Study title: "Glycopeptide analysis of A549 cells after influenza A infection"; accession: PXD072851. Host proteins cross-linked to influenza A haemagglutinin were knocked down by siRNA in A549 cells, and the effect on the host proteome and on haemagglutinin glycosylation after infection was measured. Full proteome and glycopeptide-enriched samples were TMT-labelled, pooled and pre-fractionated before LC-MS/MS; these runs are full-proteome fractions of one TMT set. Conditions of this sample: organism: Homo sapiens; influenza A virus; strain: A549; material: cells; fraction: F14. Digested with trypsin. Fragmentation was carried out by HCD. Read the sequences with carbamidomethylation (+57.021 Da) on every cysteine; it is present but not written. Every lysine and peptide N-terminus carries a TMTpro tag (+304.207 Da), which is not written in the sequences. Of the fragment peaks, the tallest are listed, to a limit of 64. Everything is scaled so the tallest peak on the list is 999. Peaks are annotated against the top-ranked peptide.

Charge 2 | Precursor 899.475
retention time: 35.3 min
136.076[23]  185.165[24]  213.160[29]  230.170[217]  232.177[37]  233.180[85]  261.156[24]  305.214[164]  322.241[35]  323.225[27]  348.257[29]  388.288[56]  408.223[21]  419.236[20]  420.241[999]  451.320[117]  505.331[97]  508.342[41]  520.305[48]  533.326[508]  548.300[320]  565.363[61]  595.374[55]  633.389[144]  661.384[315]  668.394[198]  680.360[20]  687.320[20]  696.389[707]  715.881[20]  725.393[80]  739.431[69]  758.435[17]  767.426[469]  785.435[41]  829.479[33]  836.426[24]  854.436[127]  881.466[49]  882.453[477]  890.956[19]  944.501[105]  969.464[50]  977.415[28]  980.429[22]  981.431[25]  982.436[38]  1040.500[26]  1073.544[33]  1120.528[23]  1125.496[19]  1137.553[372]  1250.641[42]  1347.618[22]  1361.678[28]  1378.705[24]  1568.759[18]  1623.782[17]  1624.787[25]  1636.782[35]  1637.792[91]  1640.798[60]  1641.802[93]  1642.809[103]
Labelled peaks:
- 451.32: y1
- 565.36: y2
- 725.39: y3
- 854.44: y4
- 969.46: y5
- 1040.50: y6
- 1137.55: y7
- 1250.64: y8
- 1378.71: y9
- 420.24: b1
- 548.30: b2
- 661.38: b3
- 758.44: b4
- 829.48: b5
- 944.50: b6
- 1073.54: b7
- 1347.62: b9
- 836.43: y4-H2O
- 1120.53: y7-NH3
- 1361.68: y9-NH3
- 520.31: a2
- 633.39: a3
- 890.96: precursor-NH3^2+
- 305.21: cleaved tag
Best hit: DQLPADECNK (prob. 90%)
Modifications: only the fixed ones; Theoretical neutral mass: 1796.9224 Da; Explained intensity: 45%; Bond coverage: 9 of 9; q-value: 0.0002; Protein match: Stress-70 protein, mitochondrial (HSPA9, P38646); Protein's organism: Homo sapiens; Stretches of unproven order: none